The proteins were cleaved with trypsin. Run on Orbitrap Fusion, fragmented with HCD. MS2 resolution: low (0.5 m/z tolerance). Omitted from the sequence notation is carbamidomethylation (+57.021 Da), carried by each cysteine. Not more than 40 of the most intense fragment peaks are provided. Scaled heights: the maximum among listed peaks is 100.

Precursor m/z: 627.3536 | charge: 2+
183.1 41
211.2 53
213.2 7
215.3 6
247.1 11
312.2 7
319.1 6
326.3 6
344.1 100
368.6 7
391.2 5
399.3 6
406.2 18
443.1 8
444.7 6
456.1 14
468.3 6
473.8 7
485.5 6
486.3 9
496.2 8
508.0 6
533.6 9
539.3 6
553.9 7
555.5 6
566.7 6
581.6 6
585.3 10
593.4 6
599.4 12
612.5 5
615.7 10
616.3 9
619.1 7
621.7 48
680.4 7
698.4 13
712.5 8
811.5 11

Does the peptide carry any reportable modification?
No modification to report.

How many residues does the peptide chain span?
12 amino acid residues.

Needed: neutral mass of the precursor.
Mass (neutral) 1252.693 Da, computed as (m/z − 1.00728) × 2.

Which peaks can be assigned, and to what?
247.1 (y2), 344.1 (y3), 443.1 (y4), 486.3 (b5), 599.4 (b6), 698.4 (b7), 811.5 (b8), 326.3 (y3-H2O), 468.3 (b5-H2O), 680.4 (b7-H2O), 215.3 (a2)

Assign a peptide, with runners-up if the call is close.
LEGDAIVLVPLD
Estimated confidence: high, 99%

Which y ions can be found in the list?
y2, y3 and y4.

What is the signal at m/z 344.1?
For m/z 344.1, the assignment is y3: the last 3 residues (PLD), charge 1+.

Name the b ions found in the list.
b5, b6, b7 and b8.

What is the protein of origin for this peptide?
Probable septum site-determining protein MinC (minC, A0A1S1P2R4), residues 232 to 243.